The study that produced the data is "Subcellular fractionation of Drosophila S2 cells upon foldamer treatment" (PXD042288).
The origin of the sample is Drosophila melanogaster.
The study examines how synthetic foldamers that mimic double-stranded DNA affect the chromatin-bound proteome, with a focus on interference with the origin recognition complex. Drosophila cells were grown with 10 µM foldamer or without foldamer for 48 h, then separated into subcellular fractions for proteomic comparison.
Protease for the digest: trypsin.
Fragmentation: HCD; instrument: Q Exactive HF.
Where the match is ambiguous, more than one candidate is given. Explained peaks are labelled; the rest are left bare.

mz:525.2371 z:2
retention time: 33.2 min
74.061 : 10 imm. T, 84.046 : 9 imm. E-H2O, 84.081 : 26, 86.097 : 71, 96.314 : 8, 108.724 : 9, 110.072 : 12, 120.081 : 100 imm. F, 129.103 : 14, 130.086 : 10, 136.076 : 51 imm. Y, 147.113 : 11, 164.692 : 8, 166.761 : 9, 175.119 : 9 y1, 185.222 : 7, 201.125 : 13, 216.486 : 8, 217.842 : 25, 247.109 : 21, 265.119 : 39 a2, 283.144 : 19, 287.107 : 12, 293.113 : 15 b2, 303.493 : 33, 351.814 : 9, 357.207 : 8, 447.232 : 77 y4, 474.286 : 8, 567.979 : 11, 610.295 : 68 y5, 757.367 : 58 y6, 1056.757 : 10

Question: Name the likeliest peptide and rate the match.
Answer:
- EYFYGNTR (confidence 98%)

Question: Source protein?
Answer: Protein CLP1 homolog (cbc, Q7K284), residues 298 to 305.

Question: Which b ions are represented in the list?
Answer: b2.